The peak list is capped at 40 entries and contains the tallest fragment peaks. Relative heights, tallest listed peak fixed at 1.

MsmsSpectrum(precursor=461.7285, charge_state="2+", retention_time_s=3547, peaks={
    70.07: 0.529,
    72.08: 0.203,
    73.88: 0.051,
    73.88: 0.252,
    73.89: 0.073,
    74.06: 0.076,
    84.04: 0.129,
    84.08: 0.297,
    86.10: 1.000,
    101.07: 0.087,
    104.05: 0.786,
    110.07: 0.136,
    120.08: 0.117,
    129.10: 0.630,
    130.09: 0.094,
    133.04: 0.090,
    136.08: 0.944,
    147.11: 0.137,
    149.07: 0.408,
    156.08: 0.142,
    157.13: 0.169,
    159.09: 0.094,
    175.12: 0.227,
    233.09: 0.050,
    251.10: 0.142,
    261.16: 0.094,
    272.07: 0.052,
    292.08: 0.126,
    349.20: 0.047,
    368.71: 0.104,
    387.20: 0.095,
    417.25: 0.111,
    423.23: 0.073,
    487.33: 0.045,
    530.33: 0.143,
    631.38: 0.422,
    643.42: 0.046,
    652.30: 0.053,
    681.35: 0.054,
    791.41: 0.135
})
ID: MC(+57.02)TLLER
Confidence: confident, 99%
Other contenders: nothing close
Calculated monoisotopic mass: 921.4412 Da; Bond coverage: 5 of 6; Source protein: Coatomer subunit alpha (NEMVEDRAFT_v1g187173, A7S9A4); Organism: Nematostella vectensis; Precursor neutral mass: 921.442 Da
Annotated peaks: 175.12 y1, 417.25 y3, 530.33 y4, 631.38 y5, 791.41 y6, 292.08 b2, 387.20 y6-H2O++, 74.06 immonium T, 84.04 immonium E-H2O, 86.10 immonium L/I, 104.05 immonium M, 133.04 immonium C(cam)

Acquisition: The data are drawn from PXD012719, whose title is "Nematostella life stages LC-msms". The sample analysed here came from Nematostella vectensis. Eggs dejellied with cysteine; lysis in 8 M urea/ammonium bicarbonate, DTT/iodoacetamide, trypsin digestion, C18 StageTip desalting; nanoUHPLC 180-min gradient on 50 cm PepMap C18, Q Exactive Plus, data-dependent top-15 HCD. The enzyme used for digestion was trypsin. These are HCD spectra.